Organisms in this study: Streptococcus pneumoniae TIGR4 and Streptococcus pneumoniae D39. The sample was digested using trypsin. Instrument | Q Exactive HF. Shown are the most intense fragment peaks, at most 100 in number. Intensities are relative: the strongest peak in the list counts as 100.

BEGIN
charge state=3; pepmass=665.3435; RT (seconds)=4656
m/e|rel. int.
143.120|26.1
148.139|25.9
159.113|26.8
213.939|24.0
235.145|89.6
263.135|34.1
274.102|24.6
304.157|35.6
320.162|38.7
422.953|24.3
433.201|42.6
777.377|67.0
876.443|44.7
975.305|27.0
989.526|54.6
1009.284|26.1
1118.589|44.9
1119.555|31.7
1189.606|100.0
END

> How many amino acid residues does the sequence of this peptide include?
18 residues in total.

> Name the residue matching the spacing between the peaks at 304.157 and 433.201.
The gap equals 129.044 and corresponds to glutamate (E), which has a residue mass of 129.043.

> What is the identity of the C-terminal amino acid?
Arginine (R)

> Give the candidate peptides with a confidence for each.
1) VYGLGESVAELVTKDEER (prob. 0.99)

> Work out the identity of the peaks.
{"a2": 235.145, "b2": 263.135, "int GES": 274.102, "y2": 304.157, "b3": 320.162, "y3": 433.201, "y6": 777.377, "b9": 876.443, "y8": 989.526, "b11": 1118.589, "y10": 1189.606}

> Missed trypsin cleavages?
Yes; the enzyme missed 1, after K14.

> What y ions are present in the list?
y2, y3, y6, y8 and y10.

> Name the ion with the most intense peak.
The peak at m/z 1189.606 belongs to y10, i.e. the last 10 residues (AELVTKDEER), charge 1+.

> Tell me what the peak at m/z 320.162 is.
m/z 320.162 represents b3, namely the first 3 residues (VYG), charge 1+.